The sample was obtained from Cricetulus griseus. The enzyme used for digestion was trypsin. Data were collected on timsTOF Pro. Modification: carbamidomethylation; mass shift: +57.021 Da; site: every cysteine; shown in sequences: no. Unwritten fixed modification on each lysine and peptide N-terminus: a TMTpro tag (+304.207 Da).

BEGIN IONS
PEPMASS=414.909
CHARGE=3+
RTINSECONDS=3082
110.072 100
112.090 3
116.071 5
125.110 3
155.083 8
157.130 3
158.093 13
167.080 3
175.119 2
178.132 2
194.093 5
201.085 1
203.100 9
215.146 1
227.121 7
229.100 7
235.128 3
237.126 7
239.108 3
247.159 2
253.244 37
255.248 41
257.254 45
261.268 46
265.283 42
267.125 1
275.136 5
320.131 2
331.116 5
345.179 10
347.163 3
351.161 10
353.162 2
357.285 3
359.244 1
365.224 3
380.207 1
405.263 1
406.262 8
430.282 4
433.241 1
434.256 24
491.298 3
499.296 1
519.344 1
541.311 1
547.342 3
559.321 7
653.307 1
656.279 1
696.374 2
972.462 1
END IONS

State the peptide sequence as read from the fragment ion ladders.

Neutral precursor mass: 1241.705 Da, from m/z 414.909 at charge 3+.

Stepping through the y ions from the C-terminus, beginning from water plus a proton (19.018):
y1 175.119: +156.101 = R
y3 359.244: +184.125 = a gap, perhaps A + L/I
y4 430.282: +71.038 = A
y5 559.321: +129.039 = E
y6 696.374: +137.053 = H
Step from the last y ion to MH+: 546.34 = a gap, perhaps E + L/I, after taking off the terminal +304.21

The b-ion series, read from the N-terminus, with a start of 1.007 (one proton):
b1 434.256: +433.249 = E with the terminal +304.21
b2 547.342: +113.086 = L/I

From these steps alone: ELHEA(184.125 Da)R. L = Leu or Ile.

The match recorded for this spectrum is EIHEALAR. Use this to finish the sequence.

- LA: calculated 184.121, observed 184.125
The peptide's calculated mass is 1241.705 Da.

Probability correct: 99%
What each peak is: 110.072 is H immonium, 434.256 is b1, 158.093 is y1-NH3, 406.262 is a1, 559.321 is y5, 430.282 is y4, 547.342 is b2, 696.374 is y6, 175.119 is y1, 359.244 is y3, 519.344 is a2, 541.311 is y5-H2O